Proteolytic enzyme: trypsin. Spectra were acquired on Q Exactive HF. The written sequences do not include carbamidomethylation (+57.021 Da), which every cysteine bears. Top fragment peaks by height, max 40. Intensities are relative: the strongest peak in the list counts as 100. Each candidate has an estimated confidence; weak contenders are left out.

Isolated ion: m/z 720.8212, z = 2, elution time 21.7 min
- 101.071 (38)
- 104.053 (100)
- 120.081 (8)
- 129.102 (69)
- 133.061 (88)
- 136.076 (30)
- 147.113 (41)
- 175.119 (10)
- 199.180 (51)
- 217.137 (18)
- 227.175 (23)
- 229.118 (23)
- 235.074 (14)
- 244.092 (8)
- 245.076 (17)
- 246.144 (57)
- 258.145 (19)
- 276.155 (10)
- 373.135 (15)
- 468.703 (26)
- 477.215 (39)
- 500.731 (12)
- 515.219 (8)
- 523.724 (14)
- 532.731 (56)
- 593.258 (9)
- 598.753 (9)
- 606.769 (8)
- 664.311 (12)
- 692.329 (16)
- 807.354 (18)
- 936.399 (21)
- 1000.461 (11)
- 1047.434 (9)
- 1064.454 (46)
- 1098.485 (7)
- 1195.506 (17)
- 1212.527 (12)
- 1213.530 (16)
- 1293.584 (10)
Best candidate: M[Oxidation]STKEVDEQMIN [tentative]; or M[Oxidation]STKEVDEQMLN [tentative]
Precursor neutral mass: 1439.628 Da
Fragment matches for the leading candidate:
  101.071 imm(Q)
  104.053 imm(M)
  133.061 y1
  229.118 y2-NH3
  235.074 b2
  245.076 int DE
  246.144 y2
  258.145 int KE
  373.135 int DEQ
  468.703 b8++
  523.724 b9-H2O++
  532.731 b9++
  593.258 b5
  692.329 b6
  807.354 b7
  936.399 b8
  1000.461 b9-CH4SO
  1047.434 b9-NH3
  1064.454 b9
  1195.506 b10